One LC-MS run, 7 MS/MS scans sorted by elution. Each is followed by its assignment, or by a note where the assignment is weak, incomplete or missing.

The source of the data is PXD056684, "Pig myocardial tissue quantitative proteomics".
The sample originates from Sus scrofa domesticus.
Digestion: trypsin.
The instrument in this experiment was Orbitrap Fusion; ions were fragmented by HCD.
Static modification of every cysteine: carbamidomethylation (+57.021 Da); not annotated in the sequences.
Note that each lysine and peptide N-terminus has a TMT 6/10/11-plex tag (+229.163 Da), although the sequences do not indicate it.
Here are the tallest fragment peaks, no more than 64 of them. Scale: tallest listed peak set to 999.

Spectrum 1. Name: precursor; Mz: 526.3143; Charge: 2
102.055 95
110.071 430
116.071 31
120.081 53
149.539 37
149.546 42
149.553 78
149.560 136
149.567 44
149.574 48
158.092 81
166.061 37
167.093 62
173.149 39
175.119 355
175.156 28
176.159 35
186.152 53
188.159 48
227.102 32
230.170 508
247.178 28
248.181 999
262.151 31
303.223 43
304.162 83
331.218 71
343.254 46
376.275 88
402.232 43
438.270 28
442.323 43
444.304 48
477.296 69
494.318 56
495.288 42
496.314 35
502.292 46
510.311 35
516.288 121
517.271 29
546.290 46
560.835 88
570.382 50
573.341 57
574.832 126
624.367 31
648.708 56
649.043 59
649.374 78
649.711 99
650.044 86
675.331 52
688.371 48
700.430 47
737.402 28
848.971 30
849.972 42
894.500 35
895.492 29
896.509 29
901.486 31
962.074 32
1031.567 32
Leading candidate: unassigned

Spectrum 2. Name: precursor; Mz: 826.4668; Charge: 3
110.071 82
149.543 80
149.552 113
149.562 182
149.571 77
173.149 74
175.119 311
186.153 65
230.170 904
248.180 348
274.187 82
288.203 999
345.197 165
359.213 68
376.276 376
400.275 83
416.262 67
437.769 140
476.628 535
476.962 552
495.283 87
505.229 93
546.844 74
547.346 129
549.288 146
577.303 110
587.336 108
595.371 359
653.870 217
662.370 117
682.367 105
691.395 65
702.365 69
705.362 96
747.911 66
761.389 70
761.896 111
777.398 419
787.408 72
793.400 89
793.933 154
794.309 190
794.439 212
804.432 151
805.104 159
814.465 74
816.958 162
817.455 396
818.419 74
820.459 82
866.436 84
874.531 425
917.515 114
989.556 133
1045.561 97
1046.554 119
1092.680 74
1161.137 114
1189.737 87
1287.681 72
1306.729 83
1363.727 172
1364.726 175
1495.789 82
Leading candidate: no confident match
Some peaks fit a peptide that may have been co-isolated: DGFIDKNDLR (2+), giving y1 175.119, y2 288.203, b3 549.288, b4 662.370, b5 777.398, y5 874.531, y6 989.556, y9 1306.729, b8 1363.727

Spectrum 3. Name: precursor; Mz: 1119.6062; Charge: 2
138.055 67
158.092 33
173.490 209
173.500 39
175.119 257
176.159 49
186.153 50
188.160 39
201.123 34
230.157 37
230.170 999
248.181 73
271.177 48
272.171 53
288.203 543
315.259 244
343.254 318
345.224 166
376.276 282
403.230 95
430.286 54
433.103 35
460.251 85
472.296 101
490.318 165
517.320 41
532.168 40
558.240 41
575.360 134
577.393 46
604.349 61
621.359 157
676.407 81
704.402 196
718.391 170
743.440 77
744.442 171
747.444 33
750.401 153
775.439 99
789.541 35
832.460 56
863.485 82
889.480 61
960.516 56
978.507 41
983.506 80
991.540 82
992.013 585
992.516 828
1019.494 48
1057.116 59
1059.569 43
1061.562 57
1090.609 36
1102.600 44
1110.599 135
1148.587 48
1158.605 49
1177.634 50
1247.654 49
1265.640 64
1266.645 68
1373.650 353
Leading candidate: unassigned

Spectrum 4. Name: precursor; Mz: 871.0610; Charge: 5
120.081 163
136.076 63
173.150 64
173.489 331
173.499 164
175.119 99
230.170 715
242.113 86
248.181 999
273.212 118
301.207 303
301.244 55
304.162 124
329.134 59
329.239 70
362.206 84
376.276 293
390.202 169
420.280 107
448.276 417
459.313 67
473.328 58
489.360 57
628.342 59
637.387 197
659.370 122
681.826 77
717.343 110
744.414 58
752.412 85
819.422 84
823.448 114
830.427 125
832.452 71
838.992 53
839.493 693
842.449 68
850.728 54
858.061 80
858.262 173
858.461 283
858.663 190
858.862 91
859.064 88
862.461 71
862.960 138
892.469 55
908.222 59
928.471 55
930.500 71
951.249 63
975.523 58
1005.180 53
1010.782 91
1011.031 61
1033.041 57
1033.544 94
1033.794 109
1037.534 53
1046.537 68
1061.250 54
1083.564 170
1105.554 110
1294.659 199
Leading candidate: no confident match
Some peaks fit a peptide that may have been co-isolated: AFPNPYADFNK (2+), giving y1 376.276, b2 448.276, y3 637.387, b4 659.370, y4 752.412, y5 823.448, y7 1083.564, b8 1105.554, y9 1294.659

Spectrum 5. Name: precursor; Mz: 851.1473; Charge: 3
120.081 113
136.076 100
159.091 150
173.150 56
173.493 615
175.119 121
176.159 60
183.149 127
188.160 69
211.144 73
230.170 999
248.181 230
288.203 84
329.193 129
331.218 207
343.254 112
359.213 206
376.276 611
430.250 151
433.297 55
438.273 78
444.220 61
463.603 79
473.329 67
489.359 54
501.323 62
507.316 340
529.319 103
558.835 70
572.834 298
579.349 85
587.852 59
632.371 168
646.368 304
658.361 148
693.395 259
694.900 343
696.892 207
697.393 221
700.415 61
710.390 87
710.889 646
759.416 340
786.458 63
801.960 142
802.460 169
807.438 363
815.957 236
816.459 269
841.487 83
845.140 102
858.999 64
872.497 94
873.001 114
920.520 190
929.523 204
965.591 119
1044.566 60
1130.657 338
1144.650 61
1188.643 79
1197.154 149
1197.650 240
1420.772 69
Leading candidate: no confident match
Some peaks fit a peptide that may have been co-isolated: EAVEKEFEPLLNWMK (3+), giving y1 376.276, b2 430.250, y2 507.316, b3 529.319, b4 658.361, y3 693.395, y4 807.438, y5 920.520, y7 1130.657, b8 1420.772

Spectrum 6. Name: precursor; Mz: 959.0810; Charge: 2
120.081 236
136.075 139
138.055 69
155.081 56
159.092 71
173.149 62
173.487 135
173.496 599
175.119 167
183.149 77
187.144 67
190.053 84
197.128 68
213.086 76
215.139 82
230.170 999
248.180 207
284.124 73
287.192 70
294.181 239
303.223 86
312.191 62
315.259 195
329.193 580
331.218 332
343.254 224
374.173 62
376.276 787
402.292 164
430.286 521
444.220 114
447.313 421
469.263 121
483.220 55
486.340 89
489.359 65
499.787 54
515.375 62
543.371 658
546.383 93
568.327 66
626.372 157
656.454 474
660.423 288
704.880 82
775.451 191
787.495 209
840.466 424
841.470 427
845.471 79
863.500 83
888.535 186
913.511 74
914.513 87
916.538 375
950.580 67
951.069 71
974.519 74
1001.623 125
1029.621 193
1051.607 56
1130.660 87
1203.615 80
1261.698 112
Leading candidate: no reliable match

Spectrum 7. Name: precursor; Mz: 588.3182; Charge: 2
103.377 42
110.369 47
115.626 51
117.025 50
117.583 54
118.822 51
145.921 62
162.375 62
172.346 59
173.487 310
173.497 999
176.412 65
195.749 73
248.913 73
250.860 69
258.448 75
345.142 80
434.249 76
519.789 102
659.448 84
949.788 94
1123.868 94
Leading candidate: AAALFGAYY 50%
Fragment matches:
345.142 y2